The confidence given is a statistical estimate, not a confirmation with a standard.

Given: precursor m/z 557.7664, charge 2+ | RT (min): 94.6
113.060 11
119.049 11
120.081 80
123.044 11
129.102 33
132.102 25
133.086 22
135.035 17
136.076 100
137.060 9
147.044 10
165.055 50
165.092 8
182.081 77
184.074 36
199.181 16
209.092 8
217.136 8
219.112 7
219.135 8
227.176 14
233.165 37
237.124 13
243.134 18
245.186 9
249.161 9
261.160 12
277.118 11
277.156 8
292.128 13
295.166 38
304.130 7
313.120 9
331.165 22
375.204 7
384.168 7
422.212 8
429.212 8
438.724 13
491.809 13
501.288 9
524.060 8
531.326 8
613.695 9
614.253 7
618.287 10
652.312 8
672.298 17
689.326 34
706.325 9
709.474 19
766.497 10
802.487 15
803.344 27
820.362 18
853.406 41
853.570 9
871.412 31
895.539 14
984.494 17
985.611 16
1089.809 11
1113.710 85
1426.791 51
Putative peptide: FLNDQAMLY [almost certain]
Modifications: none
Calculated mass: 1113.5165 Da
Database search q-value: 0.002
Species: Homo sapiens
Residues whose order the peaks leave open: F1-L2, D4-Q5
Explained peaks: y_1 at 182.081, y_2 at 295.166, b_2 at 261.160, b_3 at 375.204, b_5 at 618.287, b_6 at 689.326, b_7 at 820.362, y_2-H2O at 277.156, b_6-NH3 at 672.298, b_7-NH3 at 803.344, a_2 at 233.165, imm(F) at 120.081, imm(Y) at 136.076

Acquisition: Species sampled: Homo sapiens. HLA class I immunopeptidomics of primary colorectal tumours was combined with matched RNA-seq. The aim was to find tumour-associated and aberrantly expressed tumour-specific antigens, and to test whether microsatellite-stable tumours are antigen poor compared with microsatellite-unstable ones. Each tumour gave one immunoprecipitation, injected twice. Conditions of this sample: material: primary tumor tissue (colon); clinical group: mucinous adenocarcinoma; extract: HLA class I peptides (W6/32 immunoprecipitation). Digestion protocol: none (no protease). Instrument for these spectra: Orbitrap Ascend.